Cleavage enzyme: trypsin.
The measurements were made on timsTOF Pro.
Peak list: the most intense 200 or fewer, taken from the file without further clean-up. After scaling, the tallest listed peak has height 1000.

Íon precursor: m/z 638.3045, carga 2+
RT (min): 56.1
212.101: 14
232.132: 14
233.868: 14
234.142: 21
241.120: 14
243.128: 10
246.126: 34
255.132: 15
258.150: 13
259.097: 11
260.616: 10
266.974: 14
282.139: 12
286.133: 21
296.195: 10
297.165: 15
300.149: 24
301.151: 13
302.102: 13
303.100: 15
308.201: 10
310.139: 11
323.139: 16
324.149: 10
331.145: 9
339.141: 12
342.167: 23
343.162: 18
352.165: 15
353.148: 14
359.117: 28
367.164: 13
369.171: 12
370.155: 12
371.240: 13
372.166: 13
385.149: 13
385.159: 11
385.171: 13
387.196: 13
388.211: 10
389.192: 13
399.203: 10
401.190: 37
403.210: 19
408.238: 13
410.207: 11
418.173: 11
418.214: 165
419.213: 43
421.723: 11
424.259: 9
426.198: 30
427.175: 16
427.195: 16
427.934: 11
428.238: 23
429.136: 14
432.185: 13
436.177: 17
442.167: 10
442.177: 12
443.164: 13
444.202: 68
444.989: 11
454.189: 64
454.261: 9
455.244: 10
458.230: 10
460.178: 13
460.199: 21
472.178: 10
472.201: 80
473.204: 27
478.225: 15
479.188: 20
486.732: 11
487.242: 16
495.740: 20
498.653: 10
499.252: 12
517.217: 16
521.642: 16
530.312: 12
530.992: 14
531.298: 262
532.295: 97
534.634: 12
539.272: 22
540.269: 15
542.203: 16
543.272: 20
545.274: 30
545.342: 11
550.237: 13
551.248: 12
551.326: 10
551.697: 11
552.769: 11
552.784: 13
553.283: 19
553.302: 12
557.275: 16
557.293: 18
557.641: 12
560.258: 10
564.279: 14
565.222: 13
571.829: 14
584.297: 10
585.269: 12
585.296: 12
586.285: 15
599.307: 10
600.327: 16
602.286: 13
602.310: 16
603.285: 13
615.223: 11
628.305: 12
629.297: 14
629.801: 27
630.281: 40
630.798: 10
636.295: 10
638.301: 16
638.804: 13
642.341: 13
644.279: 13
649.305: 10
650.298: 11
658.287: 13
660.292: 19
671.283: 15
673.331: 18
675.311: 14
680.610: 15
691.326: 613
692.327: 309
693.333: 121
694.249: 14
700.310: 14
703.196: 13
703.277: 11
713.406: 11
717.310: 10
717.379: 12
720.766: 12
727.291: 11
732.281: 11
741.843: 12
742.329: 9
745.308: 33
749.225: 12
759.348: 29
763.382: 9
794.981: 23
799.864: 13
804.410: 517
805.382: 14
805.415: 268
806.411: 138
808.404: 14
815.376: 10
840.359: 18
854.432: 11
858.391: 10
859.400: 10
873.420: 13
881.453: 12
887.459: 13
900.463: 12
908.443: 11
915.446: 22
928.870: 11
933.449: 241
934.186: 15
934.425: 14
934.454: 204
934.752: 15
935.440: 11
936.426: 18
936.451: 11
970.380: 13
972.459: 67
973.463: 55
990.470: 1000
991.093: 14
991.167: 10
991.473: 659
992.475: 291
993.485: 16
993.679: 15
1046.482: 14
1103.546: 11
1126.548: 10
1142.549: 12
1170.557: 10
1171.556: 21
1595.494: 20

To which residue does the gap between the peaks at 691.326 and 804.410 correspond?
The peaks are 113.084 apart, matching leucine or isoleucine (L/I) with residue mass 113.084.

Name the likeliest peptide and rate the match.
DGIGEIC[Carbamidomethyl]LWGR
Confidence in the match: 0.99
Alternative assignments: none close

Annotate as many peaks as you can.
990.470	y8+
991.473	y8+ isotope
691.326	y5+
804.410	y6+
692.327	y5+ isotope
992.475	y8+ 2nd isotope
805.415	y6+ isotope
531.298	y4+
933.449	y7+
934.454	y7+ isotope
418.214	y3+
806.411	y6+ 2nd isotope
693.333	y5+ 2nd isotope
472.201	b5+
444.202	a5+
972.459	y8-H2O+
454.189	b5-H2O+
973.463	y8-H2O+ isotope
419.213	y3+ isotope
401.190	y3-NH3+
745.308	b7+
473.204	b5+ isotope
915.446	y7-H2O+
286.133	b3+
460.199	internal C[Carbamidomethyl]LW
495.740	y8++
543.272	y9-H2O++
993.485	y8+ 3rd isotope
517.217	internal C[Carbamidomethyl]LWG
638.301	precursor++
629.297	precursor-H2O++
638.804	precursor++ isotope
460.178	internal GEIC[Carbamidomethyl]
486.732	y8-H2O++
1103.546	y9+
727.291	b7-H2O+
858.391	b8+
859.400	b8+ isotope
717.310	a7+

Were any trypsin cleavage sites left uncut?
Zero missed sites.

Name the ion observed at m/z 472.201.
m/z: 472.201 | Ion: b5+ | Description: the first 5 residues (DGIGE), charge 1+

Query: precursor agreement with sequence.
Against the calculated m/z of 638.3112, the error is -10.4 ppm.